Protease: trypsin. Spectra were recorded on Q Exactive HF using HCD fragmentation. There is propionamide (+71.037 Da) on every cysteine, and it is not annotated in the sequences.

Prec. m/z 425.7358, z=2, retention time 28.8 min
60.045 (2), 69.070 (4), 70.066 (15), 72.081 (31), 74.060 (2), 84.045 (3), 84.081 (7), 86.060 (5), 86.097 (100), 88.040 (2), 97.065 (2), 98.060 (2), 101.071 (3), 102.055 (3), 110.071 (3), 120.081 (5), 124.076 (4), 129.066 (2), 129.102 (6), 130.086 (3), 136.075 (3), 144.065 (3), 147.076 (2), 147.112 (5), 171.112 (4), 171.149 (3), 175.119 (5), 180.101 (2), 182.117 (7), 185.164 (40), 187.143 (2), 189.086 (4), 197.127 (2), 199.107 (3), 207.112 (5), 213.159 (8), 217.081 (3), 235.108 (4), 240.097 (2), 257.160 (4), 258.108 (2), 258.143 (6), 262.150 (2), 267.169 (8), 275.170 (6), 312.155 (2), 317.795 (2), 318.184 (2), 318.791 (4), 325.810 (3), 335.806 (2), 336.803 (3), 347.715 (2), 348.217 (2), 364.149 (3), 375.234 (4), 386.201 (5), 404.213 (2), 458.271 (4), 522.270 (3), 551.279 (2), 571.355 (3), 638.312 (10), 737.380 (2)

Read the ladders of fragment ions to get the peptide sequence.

Precursor record: m/z 425.7358 | charge 2+ | neutral mass 849.457 Da.

y ladder, starting at 19.018 for water plus a proton, read from the C-terminus:
y1 147.112: +128.094 = K
y2 275.170: +128.058 = Q
y3 404.213: +129.043 = E
y4 551.279: +147.066 = F
y5 638.312: +87.033 = S
y6 737.380: +99.068 = V
Delta (MH+ - last y): 113.08 = L/I

The peptide that matches is IVSFEQK, with a calculated mass of 849.460 Da. Caveat: nothing in these steps tells L from I.

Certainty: 0.99
Ion assignments: 147.11: y(1) | 275.17: y(2) | 404.21: y(3) | 551.28: y(4) | 638.31: y(5) | 737.38: y(6) | 213.16: b(2) | 129.10: y(1)-18 | 130.09: y(1)-17 | 257.16: y(2)-18 | 258.14: y(2)-17 | 386.20: y(3)-18 | 185.16: a(2) | 207.11: internal SF-28 | 235.11: internal SF | 240.10: internal EQ-18 | 258.11: internal EQ | 364.15: internal SFE | 60.05: imm. S | 72.08: imm. V | 84.05: imm. E-18 | 84.08: imm. K-17 | 86.10: imm. L/I | 101.07: imm. Q | 102.06: imm. E | 120.08: imm. F